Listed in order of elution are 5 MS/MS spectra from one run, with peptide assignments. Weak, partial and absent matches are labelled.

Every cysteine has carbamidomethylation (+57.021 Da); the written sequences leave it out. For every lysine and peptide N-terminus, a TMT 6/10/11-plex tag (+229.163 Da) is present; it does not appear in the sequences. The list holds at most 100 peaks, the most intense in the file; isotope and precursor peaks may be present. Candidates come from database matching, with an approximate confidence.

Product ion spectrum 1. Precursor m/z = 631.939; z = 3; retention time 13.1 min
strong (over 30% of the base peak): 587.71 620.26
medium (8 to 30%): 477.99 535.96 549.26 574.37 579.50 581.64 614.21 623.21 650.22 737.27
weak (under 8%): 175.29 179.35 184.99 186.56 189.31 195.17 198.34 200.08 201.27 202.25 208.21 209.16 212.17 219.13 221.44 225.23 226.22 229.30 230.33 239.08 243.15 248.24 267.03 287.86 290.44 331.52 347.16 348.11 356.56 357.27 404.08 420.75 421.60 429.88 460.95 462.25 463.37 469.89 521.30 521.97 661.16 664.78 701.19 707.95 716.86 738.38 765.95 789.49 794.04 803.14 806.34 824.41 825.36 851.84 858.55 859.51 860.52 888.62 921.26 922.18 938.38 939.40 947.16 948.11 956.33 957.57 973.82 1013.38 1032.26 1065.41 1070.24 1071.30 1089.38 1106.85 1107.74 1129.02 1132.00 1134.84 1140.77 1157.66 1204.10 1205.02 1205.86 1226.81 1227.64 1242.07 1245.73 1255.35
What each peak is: y3 = 347.16 | y4 = 462.25 | y5 = 549.26 | y6 = 650.22 | y7 = 737.27 | y8 = 824.41 | y9^2 = 469.89 | b4 = 574.37 | b8^2 = 535.96 | b9^2 = 579.50 | b10^2 = 623.21 | b12-H2O^2 = 707.95 | b10-H2O^2 or b10-NH3^2 = 614.21 | y4+i = 463.37 | y7+i = 738.38 | y8+i = 825.36
Sequences that fit:
#1 SSGISS(ph)QNSSTSDGDR (leaning, 70%)
#2 SSGIS(ph)SQNSSTSDGDR (doubtful, 20%)
These differ only in where the modification sits.
Source protein: CDKN2A-interacting protein (CDKN2AIP, Q9NXV6)
Location: 193-208

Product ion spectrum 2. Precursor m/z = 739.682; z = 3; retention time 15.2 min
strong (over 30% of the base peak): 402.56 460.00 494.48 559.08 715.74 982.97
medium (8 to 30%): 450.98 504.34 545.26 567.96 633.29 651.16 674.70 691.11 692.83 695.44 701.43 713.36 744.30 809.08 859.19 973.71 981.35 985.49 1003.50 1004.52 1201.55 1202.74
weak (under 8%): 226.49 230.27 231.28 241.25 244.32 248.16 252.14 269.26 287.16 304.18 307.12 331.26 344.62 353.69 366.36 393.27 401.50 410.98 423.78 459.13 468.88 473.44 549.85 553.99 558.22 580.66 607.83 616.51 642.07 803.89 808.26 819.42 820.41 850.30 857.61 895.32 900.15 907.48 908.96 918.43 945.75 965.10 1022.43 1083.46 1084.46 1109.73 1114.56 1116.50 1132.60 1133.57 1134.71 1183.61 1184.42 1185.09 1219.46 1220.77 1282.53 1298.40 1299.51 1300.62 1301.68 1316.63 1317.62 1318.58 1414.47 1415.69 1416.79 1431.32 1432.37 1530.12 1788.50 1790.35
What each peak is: y4 = 504.34 | y5 = 633.29 | y7 = 819.42 | y9 = 1003.50 | y10 = 1132.60 | y11 = 1299.51 | y12 = 1414.47 | b1 = 331.26 | b3^2 = 402.56 | b4 = 918.43 | b4^2 = 460.00 | b11^2 = 857.61 | y9-H2O = 985.49 | y10-H2O = 1114.56 | y11-H3PO4 = 1201.55 | y12-H3PO4 = 1316.63 | b4-H2O^2 = 450.98 | b5-H3PO4^2 = 494.48 | b6-H3PO4 = 1116.50 | b6-H3PO4^2 = 559.08 | b8-H3PO4^2 = 651.16 | b8-H2O^2 = 691.11 | b11-H3PO4^2 = 808.26 | b12-H3PO4^2 = 859.19 | y6-H2O or b10-H3PO4^2 = 744.30 | y7+i = 820.41 | y9+i = 1004.52 | y10+i = 1133.57 | y11-H3PO4+i = 1202.74 | y12-H3PO4+i = 1317.62
Sequences that fit:
#1 TKDDS(ph)EPSGEETVER (leaning, 65%)
#2 TKDDSEPS(ph)GEETVER (doubtful, 35%)
These differ only in where the modification sits.
Source protein: Inositol 1,4,5-triphosphate receptor associated 2 (IRAG2, Q12912)
Location: 440-454

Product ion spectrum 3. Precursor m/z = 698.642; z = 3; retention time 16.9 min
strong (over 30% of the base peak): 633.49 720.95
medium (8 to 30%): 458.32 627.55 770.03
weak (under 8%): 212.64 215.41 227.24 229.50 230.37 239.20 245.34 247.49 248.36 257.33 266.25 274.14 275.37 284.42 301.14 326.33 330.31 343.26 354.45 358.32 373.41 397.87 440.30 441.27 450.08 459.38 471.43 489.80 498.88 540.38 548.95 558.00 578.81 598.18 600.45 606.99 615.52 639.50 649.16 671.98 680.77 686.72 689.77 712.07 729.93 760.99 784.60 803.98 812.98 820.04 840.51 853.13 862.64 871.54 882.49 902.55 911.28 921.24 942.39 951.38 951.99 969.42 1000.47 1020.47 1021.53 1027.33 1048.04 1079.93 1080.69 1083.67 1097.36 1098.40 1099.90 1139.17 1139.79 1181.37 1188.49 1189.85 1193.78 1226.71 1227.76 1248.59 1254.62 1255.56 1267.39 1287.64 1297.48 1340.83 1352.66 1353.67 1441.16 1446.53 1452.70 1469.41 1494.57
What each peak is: y4 = 458.32 | y11^2 = 606.99 | b8^2 = 627.55 | y11-H3PO4^2 = 558.00 | b5-H3PO4 = 784.60 | b12-H3PO4^2 = 770.03 | y4+i = 459.38
Sequences that fit:
#1 QIS(ph)EDSERTGGS(ph)PSVR (fairly confident, 85%)
#2 another sequence or form (doubtful, 15%)
Calculated mass: 2092.9030 Da
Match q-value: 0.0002
Source protein: Msx2-interacting protein (SPEN, Q96T58)
Location: 1250-1265

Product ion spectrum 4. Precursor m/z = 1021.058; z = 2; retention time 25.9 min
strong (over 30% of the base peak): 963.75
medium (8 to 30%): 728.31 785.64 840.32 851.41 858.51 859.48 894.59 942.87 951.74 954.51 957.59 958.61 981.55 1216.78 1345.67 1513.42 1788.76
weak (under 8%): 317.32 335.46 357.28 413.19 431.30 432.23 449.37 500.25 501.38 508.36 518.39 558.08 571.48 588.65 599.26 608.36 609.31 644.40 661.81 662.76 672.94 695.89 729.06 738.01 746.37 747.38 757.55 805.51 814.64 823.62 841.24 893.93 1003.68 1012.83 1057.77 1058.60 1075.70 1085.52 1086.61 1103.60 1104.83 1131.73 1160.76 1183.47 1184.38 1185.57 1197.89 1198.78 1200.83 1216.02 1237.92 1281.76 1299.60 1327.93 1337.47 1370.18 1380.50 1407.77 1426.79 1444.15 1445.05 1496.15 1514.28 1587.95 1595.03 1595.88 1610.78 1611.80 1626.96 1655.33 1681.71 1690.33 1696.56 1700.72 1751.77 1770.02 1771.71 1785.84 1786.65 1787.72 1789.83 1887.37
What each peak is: y8 = 858.51 | y9^2 = 608.36 | y10^2 = 672.94 | b2 = 431.30 | b6 = 1183.47 | y3-H2O = 357.28 | y6-H2O = 644.40 | y9-H2O = 1197.89 | y9-NH3 = 1198.78 | y13-H3PO4 = 1626.96 | b2-H2O = 413.19 | b3-H3PO4 = 500.25 | b4-H3PO4 = 599.26 | b5-H3PO4 = 728.31 | b6-H3PO4 = 1085.52 | b8-H3PO4 = 1281.76 | b2+i = 432.23 | y8+i = 859.48
Sequences that fit:
#1 SNS(ph)VEKPVSSILSR (tentative, 40%)
#2 SNSVEKPVSSILS(ph)R (doubtful, 25%)
#3 SNSVEKPVSS(ph)ILSR (doubtful, 15%)
#4 SNSVEKPVS(ph)SILSR (doubtful, 15%)
These differ only in where the modification sits.
Source protein: Ena/VASP-like protein (EVL, Q9UI08)
Location: 329-342

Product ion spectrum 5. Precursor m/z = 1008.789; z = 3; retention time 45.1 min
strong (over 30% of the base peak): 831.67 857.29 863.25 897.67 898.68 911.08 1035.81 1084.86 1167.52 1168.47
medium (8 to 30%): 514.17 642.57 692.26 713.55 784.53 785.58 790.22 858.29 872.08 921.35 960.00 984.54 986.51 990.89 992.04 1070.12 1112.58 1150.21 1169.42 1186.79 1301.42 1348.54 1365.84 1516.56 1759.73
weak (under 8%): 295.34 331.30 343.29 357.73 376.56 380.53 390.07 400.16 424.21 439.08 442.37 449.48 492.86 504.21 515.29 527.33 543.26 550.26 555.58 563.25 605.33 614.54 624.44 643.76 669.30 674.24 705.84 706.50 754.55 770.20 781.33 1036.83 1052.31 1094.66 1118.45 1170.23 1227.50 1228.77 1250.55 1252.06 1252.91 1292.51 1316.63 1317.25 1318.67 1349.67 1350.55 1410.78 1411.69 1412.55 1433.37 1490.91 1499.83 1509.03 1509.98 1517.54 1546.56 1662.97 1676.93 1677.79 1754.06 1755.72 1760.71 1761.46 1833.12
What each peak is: y3 = 424.21 | y5 = 669.30 | y6 = 770.20 | y7 = 857.29 | y10 = 1167.52 | y11 = 1348.54 | y13 = 1516.56 | b1 = 343.29 | b2 = 442.37 | b3 = 543.26 | b4 = 642.57 | b5 = 713.55 | b6 = 784.53 | b7 = 897.67 | b8 = 984.54 | b9 = 1112.58 | b14 = 1676.93 | b18^2 = 1084.86 | b22^2 = 1301.42 | b23^2 = 1365.84 | y11-H3PO4 = 1250.55 | b4-H2O = 624.44 | b9-H2O = 1094.66 | b12-H3PO4 = 1410.78 | b12-H3PO4^2 = 705.84 | b13-H3PO4^2 = 754.55 | b14-H3PO4^2 = 790.22 | b18-H3PO4^2 = 1035.81 | b21-H3PO4^2 = 1186.79 | b22-H3PO4^2 = 1252.06 | b23-H3PO4^2 = 1316.63 | b4+i = 643.76 | b6+i = 785.58 | y7+i = 858.29 | b7+i = 898.68 | y10+i = 1168.47 | y11+i = 1349.67 | b12-H3PO4+i = 1411.69 | y13+i = 1517.54 | b14+i = 1677.79
Sequences that fit:
#1 IVTVAAISQDS(ph)NPAT(ph)PNVSTNMEEF (confident, 98%)
Calculated mass: 3023.3439 Da
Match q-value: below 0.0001
Source protein: Transcription factor Sp4 (SP4, Q02446)
Location: 760-784

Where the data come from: Source organism: Homo sapiens. The study asks which protein expression and phosphorylation changes follow microtubule depolymerization by vincristine in G1-phase primary acute lymphoblastic leukemia cells. Elutriated G1 cells were treated with vehicle or vincristine for 12 h, with or without palbociclib pretreatment to block death induction, in biological triplicate and measured by TMT-multiplexed phosphoproteomics and total proteomics. Experimental condition: strain: ALL-5 primary acute lymphoblastic leukemia cells; material: cells (G1 phase, elutriated); health: acute lymphoblastic leukemia; medium: Iscove's Modified Dulbecco's Medium with supplements; extract: phosphopeptide enriched (TiO2 and Fe-NTA). Enzyme: trypsin. The peptides were measured on Orbitrap Fusion Lumos. MS2 resolution: low (0.5 m/z tolerance).